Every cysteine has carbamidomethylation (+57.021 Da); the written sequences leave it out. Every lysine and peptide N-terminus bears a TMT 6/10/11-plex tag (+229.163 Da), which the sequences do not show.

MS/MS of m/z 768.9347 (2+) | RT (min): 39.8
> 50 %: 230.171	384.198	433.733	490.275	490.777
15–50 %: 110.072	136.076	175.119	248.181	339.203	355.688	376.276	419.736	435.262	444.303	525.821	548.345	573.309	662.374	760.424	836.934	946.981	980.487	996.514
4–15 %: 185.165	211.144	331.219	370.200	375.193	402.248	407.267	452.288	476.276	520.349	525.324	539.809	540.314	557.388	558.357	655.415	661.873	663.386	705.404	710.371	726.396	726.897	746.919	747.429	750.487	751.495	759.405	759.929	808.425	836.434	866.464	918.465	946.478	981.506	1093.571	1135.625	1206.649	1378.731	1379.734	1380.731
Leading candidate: TLIGYSAAELNR - 90%
Elemental formula: C65[13C]4H114N17[15N]O21 | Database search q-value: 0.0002 | Protein match: GA binding protein transcription factor subunit alpha (Gabpa, D4ACQ9) | Position in protein: 407-418 | Taxon: Rattus norvegicus
Peak labels:
- Imm-Y, 136.076
- y1, 175.119
- cleaved tag, 230.171
- b1, 331.219
- y3, 402.248
- b2, 444.303
- b3, 557.388
- parent-H2O++, 759.929
- parent-NH3++, 760.424
- y9, 980.487
- y10, 1093.571
- b9, 1135.625
- y11, 1206.649

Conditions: Source organism: Rattus norvegicus. Enzyme used for proteolysis: trypsin. The measurements used Q Exactive HF as the mass spectrometer and HCD for fragmentation.